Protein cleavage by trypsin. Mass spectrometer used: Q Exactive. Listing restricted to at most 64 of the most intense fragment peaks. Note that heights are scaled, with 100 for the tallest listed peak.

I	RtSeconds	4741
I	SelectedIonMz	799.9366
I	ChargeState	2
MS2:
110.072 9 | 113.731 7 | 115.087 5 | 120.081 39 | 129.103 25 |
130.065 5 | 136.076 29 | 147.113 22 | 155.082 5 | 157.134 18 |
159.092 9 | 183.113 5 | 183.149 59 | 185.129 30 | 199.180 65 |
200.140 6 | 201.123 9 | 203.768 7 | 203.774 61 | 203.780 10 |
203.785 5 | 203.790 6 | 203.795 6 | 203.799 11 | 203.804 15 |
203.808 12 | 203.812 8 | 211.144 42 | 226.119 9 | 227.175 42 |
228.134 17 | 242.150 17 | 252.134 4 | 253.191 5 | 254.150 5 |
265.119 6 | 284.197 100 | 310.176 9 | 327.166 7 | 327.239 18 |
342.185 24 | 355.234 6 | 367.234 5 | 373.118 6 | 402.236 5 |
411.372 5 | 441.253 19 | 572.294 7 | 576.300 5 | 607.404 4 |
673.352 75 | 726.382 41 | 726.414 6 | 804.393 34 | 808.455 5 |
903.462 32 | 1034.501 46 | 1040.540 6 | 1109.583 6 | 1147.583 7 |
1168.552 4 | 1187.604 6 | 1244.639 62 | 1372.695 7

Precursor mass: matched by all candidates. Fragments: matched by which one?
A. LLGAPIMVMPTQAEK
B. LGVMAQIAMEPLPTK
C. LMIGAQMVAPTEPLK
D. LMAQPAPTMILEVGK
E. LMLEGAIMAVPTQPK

Result: A, LLGAPIMVMPTQAEK.

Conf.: 99%
Assignments: 129.103 (y1-H2O); 147.113 (y1); 183.149 (internal-PI-CO); 199.180 (a2); 211.144 (internal-PI); 226.119 (internal-GAP); 227.175 (b2); 242.150 (internal-LGA); 284.197 (b3); 327.166 (internal-PTQ); 327.239 (a4); 342.185 (internal-PIM); 355.234 (b4); 441.253 (internal-PIMV); 572.294 (internal-PIMVM); 576.300 (y5); 673.352 (y6); 804.393 (y7); 903.462 (y8); 1034.501 (y9); 1147.583 (y10); 1244.639 (y11); 1372.695 (y13)